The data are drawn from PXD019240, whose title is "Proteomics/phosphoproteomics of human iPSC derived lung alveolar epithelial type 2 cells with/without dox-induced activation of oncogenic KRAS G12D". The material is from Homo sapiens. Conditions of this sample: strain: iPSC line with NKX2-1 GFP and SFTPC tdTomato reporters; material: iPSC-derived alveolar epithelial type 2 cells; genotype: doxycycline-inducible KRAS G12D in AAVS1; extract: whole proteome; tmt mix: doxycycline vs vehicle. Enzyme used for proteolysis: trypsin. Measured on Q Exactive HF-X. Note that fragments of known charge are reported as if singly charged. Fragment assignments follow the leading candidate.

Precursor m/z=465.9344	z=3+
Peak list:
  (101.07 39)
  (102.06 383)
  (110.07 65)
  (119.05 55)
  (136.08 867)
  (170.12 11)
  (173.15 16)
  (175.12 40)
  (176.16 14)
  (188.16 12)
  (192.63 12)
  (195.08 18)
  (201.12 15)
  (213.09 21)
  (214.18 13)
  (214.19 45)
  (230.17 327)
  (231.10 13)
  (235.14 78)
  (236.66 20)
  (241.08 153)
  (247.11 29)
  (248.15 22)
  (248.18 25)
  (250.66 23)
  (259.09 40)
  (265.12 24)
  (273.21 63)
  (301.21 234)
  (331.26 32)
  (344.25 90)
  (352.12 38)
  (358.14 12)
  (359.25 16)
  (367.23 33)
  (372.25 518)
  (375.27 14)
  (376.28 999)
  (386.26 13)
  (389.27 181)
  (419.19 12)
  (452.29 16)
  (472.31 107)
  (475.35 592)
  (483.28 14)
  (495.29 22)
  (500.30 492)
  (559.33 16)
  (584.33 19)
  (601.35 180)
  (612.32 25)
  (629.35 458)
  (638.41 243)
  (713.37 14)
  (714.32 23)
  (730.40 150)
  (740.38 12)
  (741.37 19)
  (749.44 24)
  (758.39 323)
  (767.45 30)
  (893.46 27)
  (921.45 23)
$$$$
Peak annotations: 376.28: y1, 136.08: imm. Y, 475.35: y2, 372.25: b2, 500.30: b3, 629.35: b4, 102.06: imm. E, 230.17: cleaved tag, 758.39: b5, 638.41: y3, 301.21: b1, 601.35: a4, 241.08: EE-18 internal, 730.40: a5, 472.31: a3, 344.25: a2, 273.21: a1, 259.09: EE internal, 101.07: imm. Q, 767.45: y4, 893.46: a6, 612.32: b4-17, 749.44: y4-18, 921.45: b6, 741.37: b5-17, 359.25: y1-17, 483.28: b3-17, 231.10: EE-28 internal, 740.38: b5-18
Ranked matches:
1) (+229.16)-AAQEEYVK(+229.16) | 0.99
Formula: C57[13C]8H104N12[15N]2O19; Precursor error: +0.2 ppm; Matched intensity: 87%; Source protein: Fructose-bisphosphate aldolase A (ALDOA, P04075); Measured neutral mass: 1394.781 Da